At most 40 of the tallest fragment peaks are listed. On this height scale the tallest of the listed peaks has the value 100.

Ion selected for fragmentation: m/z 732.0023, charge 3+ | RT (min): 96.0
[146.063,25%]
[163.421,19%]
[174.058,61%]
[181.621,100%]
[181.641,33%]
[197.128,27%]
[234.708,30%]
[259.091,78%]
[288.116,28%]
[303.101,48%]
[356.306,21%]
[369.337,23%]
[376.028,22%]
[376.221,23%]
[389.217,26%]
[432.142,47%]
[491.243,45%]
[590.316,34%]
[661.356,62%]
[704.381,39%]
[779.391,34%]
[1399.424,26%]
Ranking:
1. [+42.0106]-MEEITEGVNNM[+15.9949]NLAVDTQK, 90%
Mods: acetylation on the N-terminus and oxidation on M11 | Chemical formula: C89H148N24O36S2 | Calculated mass: 2192.9929 Da | Explained intensity: 50% | Protein match: Alba DNA/RNA-binding protein (IRP5, Q9LP53) | Residues: 1-19 | Order not shown by the fragments: I4-L13, T17-K19
Assignments:
a1: 146.063
b1: 174.058
int EE: 259.091
b2: 303.101
y3: 376.221
b3: 432.142
y4: 491.243
y5: 590.316
y6: 661.356

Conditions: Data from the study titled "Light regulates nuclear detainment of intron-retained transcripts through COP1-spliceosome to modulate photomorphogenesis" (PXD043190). Organism of origin: Arabidopsis thaliana. The sample: genotype: DCS1 overexpression (YFP tag); treatment: immunoprecipitation bait DCS1 (YFP tag). Protease: trypsin. Fragment spectra were generated by HCD and measured on Orbitrap Fusion.